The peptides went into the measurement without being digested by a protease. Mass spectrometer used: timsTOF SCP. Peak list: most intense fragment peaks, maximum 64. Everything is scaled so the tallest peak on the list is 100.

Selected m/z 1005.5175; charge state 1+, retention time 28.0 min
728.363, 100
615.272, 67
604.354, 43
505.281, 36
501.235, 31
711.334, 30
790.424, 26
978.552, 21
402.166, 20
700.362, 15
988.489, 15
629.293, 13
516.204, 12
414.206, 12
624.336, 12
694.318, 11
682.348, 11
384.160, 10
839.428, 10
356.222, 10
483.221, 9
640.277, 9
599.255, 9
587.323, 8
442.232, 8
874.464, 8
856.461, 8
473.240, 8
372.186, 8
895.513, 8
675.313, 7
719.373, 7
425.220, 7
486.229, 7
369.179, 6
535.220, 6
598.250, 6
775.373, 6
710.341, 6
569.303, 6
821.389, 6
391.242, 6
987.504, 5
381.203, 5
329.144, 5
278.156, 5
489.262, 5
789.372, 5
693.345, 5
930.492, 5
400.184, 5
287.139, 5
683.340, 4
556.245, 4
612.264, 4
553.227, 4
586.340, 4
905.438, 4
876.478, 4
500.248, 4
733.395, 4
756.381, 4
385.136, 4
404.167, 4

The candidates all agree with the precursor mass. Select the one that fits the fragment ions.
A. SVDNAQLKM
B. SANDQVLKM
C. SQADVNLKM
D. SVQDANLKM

Best fit: C
Matched b and y ions by option: 5 for A, 7 for B, 12 for C and 7 for D.

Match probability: 99%
Identified fragments:
278.156 y2
287.139 b3
329.144 int. DVN
384.160 b4-H2O
385.136 b4-NH3
391.242 y3
400.184 int. ADVN
402.166 b4
414.206 int. QADV
442.232 int. DVNL
473.240 a5
483.221 b5-H2O
501.235 b5
505.281 y4
587.323 y5-NH3
598.250 b6-NH3
604.354 y5
615.272 b6
700.362 a7
711.334 b7-NH3
719.373 y6
728.363 b7
790.424 y7
839.428 b8-NH3
856.461 b8
987.504 precursor-H2O
988.489 precursor-NH3